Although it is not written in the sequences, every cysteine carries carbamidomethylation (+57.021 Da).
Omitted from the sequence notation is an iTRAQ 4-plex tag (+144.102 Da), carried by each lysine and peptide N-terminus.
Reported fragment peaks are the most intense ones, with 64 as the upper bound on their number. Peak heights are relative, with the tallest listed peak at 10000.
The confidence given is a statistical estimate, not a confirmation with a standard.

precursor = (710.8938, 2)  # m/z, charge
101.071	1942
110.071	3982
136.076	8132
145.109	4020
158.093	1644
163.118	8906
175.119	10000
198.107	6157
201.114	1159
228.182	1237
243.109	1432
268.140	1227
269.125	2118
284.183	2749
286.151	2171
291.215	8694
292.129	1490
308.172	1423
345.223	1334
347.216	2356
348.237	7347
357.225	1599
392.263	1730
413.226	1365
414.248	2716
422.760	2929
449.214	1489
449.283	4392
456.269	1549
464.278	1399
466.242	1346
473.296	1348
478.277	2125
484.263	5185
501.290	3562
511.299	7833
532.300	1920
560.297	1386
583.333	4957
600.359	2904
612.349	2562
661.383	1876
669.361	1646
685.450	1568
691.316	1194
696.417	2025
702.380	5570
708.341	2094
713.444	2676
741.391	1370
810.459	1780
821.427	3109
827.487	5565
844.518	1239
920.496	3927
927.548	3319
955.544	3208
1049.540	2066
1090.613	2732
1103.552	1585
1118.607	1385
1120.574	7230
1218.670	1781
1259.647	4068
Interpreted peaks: 175.119 (y1); 466.242 (y3); 708.341 (y5); 821.427 (y6); 920.496 (y7); 1049.540 (y8); 1120.574 (y9); 501.290 (b3); 600.359 (b4); 713.444 (b5); 357.225 (b5++); 827.487 (b6); 414.248 (b6++); 955.544 (b7); 478.277 (b7++); 1118.607 (b8); 158.093 (y1-NH3); 286.151 (y2-NH3); 449.214 (y3-NH3); 691.316 (y5-NH3); 1103.552 (y9-NH3); 484.263 (b3-NH3); 583.333 (b4-NH3); 696.417 (b5-NH3); 810.459 (b6-NH3); 473.296 (a3); 685.450 (a5); 927.548 (a7); 1090.613 (a8); 702.380 (p-NH3++); 243.109 (internal NQ); 292.129 (internal QY); 101.071 (imm Q); 136.076 (imm Y); 145.109 (whole tag)
Best match: RAEVLNQYQR
Assignment confidence: 99%
Mods: only the fixed ones
Precursor error: +1.8 ppm
Share of listed intensity explained: 55%
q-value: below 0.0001
Protein's organism: Mus musculus
Neutral mass: 1419.773 Da
Order not fixed by the main ion series: none

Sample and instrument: Source species: Mus musculus. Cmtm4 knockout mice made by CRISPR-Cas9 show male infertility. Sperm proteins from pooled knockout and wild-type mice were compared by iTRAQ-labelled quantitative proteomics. Sample details: material: sperm; itraq mix: Cmtm4 knockout and wild type. Proteins were subjected to digestion with trypsin. What were the spectra measured on? Q Exactive.